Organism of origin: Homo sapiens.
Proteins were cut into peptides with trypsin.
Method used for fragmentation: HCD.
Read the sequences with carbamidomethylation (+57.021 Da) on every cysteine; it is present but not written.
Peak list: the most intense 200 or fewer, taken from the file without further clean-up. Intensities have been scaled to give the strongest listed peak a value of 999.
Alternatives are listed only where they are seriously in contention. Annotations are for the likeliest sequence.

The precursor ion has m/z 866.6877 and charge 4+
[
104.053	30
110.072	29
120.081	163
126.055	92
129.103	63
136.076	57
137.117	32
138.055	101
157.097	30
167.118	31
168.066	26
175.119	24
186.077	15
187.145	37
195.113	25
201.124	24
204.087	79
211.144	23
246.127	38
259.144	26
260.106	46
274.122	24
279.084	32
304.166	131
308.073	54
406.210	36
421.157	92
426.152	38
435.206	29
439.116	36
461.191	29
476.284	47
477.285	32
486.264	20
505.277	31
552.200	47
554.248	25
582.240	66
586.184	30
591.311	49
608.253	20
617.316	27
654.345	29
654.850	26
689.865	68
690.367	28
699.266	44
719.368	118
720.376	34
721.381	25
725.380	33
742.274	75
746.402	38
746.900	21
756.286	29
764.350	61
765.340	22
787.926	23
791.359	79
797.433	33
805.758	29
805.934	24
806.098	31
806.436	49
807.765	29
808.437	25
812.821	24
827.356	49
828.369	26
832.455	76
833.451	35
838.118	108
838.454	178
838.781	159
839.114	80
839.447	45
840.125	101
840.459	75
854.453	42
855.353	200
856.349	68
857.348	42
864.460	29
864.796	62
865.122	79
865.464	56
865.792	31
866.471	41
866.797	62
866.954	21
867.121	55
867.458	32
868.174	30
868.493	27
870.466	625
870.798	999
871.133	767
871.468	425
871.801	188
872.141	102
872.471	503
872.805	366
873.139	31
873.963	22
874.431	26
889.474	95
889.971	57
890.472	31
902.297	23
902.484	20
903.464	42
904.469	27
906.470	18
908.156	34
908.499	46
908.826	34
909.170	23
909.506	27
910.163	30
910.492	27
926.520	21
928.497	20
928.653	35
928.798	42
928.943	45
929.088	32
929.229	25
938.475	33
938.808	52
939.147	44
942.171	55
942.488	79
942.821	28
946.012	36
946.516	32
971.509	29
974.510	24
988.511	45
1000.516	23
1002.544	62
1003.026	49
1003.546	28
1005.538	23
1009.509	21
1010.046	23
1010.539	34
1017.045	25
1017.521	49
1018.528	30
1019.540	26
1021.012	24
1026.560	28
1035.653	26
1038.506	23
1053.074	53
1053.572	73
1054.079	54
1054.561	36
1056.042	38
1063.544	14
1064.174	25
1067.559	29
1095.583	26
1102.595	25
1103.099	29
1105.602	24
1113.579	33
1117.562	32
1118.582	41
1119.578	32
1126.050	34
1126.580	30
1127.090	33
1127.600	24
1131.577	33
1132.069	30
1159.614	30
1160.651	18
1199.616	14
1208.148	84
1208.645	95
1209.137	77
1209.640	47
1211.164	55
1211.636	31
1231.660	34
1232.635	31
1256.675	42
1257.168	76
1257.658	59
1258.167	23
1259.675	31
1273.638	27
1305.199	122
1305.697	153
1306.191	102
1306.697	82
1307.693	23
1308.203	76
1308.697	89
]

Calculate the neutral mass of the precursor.
Result 3462.722 Da; calc: (m/z − 1.00728) × 4.

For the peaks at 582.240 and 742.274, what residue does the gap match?
With a residue mass of 160.031, cysteine (C) with carbamidomethylation matches the gap of 160.034.

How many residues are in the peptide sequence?
Peptide length = 32 residues.

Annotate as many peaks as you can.
y25 3+ iso1 870.798 | y25 3+ iso2 871.133 | y25 3+ 870.466 | y25 3+ iso3 871.468 | b7 855.353 | y24 3+ iso1 838.454 | immonium F 120.081 | y25 2+ iso1 1305.697 | b3 304.166 | y25 2+ 1305.199 | y6 719.368 | y24 3+ 838.118 | y25 2+ iso2 1306.191 | y23 2+ iso1 1208.645 | internal M[+15.9949]CI 421.157 | y23 2+ 1208.148 | y25 2+ iso3 1306.697 | b7-CH4SO 791.359 | y23 2+ iso2 1209.137 | y7 832.455 | y24 2+ iso1 1257.168 | b6 742.274 | y20 2+ iso1 1053.572 | b7 iso1 856.349 | b5 582.240 | a2 129.103 | y19 2+ 1002.544 | internal M[+15.9949]C 308.073 | y20 2+ iso2 1054.079 | y20 2+ 1053.074 | y23 3+ iso2 806.436 | y9 1017.521 | y5 591.311 | y4 476.284 | internal MM[+15.9949]CI 552.200 | y23 2+ iso3 1209.640 | y26 3+ iso1 908.499 | y24 2+ 1256.675 | b7 iso2 857.348 | y10 1118.582 | internal FMM[+15.9949] 426.152 | internal CI-CO 246.127 | internal PPPN 406.210 | internal MM[+15.9949]C 439.116 | y7 iso1 833.451 | y26 3+ iso2 908.826 | y26 3+ 908.156 | y6 iso1 720.376 | y11 1231.660 | y10 iso1 1119.578 | internal MM[+15.9949] 279.084 | y4 iso1 477.285 | internal PP-CO 167.118 | internal PPPNV 505.277 | y23 3+ iso1 806.098 | internal FMM[+15.9949]C 586.184 | y22 2+ 1159.614 | y9 iso1 1018.528 | b2 157.097 | immonium M 104.053 | y21 2+ iso1 1103.099 | immonium H 110.072 | y23 3+ 805.758 | b4 435.206 | y9 iso2 1019.540 | y2-NH3 259.144 | a5 554.248 | y21 2+ 1102.595 | internal PP 195.113 | y6 iso2 721.381 | internal CI 274.122 | y1 175.119 | internal VT 201.124 | y9-NH3 1000.516 | internal IP 211.144 | y16 2+ 873.963 | b30 3+ 1063.544 | y23-NH3 2+ 1199.616

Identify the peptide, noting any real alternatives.
GVFMM[+15.9949]CIPPPNVTGSLHLGHALTNAIQDSLTR
Assignment confidence: high, 90%
Could also be: GVFM[+15.9949]MCIPPPNVTGSLHLGHALTNAIQDSLTR [very low, 10%]
Localization is not certain.

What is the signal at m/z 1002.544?
The peak at m/z 1002.544 is the ion y19 2+, which here means the last 19 residues (GSLHLGHALTNAIQDSLTR), charge 2+.

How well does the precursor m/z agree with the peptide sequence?
The calculated m/z is 866.6875, so the error is +0.2 ppm.